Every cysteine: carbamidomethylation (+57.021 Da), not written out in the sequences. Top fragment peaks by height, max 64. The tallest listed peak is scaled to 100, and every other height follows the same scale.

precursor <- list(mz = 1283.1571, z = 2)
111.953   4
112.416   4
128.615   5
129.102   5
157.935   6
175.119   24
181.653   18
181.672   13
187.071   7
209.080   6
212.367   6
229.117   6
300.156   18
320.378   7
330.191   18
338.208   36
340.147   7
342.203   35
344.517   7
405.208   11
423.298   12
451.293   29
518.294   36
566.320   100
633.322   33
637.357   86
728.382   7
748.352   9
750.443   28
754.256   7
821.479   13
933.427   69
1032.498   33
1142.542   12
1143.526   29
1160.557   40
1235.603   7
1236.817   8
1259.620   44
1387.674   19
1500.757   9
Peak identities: y1 +R (175.119), y3 +TE (405.208), y4 +L (518.294), y5 +D (633.322), y6 +D (748.352), y8 +GQ (933.427), y9 +V (1032.498), y10 +Q (1160.557), y11 +V (1259.620), y12 +Q (1387.674), y13 +L (1500.757), b3 +(-17.03)-QLL (338.208), b4 +L (451.293), b5 +D (566.320), b6 +A (637.357), b7 +L (750.443), b8 +A (821.479), y10-H2O (1142.542), y10-NH3 (1143.526), a4 (423.298), internal-DA (187.071), internal-LD (229.117), internal-LDA (300.156), internal-LLD (342.203)
Putative peptide: (-17.03)-QLLLDALADELQVQVGQDDLTER
Posterior probability: 99%
Alternative assignments: none in contention
Chemical formula: C110H181N29O41
Cleavages seen: 17 of 22
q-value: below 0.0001
Source protein: Trigger factor (tig, P9WG55)
Organism: Mycobacterium tuberculosis
Observed mass: 2564.300 Da
Residues whose order the peaks leave open: Q1-L3, D9-E10, G16-Q17, T21-E22

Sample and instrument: Sampled organism(s): Mycobacterium tuberculosis H37Rv. The protease used was trypsin. The instrument was Orbitrap Eclipse.